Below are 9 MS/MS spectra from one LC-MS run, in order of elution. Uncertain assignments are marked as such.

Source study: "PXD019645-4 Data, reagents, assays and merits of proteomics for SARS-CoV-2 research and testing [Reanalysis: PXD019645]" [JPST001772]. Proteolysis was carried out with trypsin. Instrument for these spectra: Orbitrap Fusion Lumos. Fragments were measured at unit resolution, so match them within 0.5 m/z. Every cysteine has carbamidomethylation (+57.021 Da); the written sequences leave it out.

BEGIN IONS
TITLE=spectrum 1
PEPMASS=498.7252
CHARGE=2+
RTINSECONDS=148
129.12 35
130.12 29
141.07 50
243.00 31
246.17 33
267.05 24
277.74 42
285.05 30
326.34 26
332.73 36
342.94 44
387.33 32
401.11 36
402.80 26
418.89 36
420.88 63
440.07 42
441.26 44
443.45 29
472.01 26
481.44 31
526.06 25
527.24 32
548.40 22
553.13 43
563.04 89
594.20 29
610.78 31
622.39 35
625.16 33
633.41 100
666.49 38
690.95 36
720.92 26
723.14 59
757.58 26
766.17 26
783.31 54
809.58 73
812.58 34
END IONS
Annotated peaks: -
Rank 1: unassigned

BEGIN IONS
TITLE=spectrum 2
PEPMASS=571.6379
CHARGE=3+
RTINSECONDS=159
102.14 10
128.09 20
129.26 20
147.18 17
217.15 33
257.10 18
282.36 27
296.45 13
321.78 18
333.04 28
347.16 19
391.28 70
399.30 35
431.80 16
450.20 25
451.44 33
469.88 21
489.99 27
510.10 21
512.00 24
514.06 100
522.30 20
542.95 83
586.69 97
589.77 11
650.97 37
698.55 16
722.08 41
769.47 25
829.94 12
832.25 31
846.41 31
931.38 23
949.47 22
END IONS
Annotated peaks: -
Rank 1: no peptide assigned

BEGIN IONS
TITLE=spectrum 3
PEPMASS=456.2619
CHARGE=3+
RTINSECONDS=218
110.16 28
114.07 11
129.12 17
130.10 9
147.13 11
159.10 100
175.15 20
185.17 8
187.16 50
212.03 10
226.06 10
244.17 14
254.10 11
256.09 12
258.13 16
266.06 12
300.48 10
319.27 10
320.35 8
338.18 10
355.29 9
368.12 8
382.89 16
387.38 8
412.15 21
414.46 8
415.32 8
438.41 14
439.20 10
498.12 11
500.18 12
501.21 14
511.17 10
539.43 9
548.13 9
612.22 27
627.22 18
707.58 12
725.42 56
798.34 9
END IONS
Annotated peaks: -
Rank 1: no reliable match

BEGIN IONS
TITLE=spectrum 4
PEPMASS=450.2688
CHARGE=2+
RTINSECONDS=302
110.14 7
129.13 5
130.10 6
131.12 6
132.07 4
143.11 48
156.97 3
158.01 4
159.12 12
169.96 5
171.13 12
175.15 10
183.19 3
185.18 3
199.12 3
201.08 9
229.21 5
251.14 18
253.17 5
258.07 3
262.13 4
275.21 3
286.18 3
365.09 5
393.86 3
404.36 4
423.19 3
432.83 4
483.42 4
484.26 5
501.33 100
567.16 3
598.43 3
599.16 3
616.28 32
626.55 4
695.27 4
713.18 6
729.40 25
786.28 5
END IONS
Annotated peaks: -
Rank 1: no peptide assigned

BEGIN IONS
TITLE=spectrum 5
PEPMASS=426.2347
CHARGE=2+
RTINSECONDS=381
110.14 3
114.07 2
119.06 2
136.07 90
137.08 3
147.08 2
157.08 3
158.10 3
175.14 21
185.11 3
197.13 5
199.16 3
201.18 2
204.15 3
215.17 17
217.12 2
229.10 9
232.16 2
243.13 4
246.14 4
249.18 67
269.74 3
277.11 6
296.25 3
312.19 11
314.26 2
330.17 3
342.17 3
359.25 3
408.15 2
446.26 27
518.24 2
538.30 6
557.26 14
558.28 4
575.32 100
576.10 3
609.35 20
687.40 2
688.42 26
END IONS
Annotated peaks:
mz,ion
175.14,y1 +R
246.14,y2 +A
359.25,y3 +L
446.26,y4 +S
575.32,y5 +E
688.42,y6 +I
277.11,b2 +YI
157.08,y1-H2O
229.10,y2-NH3
342.17,y3-NH3
557.26,y5-H2O
249.18,a2
Rank 1: YIESLAR 95%
Theoretical neutral mass: 850.4549 Da; Matched intensity: 57%; Residues the ladder does not order: none

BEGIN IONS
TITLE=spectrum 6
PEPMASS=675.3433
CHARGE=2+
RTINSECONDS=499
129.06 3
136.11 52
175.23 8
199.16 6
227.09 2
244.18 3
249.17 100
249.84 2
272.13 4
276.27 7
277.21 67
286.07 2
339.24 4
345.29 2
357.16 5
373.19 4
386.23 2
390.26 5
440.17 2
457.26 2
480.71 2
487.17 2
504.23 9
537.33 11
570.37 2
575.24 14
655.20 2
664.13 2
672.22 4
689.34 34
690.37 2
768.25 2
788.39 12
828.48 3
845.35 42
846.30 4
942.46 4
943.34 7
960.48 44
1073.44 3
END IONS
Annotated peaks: -
Rank 1: none found

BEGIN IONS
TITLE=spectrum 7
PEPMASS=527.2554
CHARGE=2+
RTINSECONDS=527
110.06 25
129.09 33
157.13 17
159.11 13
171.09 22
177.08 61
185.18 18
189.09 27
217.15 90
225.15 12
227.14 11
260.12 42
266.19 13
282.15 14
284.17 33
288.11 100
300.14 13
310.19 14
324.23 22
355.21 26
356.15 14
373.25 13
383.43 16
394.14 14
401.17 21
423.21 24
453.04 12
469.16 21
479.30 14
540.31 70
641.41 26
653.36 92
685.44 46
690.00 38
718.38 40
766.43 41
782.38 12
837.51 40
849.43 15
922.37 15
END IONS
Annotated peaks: -
Rank 1: no peptide assigned

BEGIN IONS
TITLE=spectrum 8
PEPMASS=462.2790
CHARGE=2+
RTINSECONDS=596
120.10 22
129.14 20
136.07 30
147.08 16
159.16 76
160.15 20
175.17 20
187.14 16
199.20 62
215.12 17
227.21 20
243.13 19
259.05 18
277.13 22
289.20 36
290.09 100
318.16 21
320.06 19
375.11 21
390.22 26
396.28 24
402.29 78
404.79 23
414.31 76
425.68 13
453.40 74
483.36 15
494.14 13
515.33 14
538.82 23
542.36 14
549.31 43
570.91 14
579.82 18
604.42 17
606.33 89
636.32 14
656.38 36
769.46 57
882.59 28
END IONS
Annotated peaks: -
Rank 1: no reliable match

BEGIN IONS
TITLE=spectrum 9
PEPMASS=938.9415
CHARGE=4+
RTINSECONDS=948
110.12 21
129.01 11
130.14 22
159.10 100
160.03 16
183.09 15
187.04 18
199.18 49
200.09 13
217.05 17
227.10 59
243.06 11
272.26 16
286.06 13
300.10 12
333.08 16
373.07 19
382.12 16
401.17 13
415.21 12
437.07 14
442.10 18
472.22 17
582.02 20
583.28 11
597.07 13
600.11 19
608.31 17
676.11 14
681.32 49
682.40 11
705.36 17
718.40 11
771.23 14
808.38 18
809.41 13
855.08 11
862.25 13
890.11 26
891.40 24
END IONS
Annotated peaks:
mz,ion
333.08,y3 +ADK
705.36,y6 +DKE
891.40,y7 +W
227.10,b2 +IL
129.01,y1-H2O
130.14,y1-NH3
199.18,a2
110.12,imm(H)
159.10,imm(W)
Rank 1: ILEGADSSEADVWIPEPFHAEVPADWWDKEADK 60%; or anything else 40%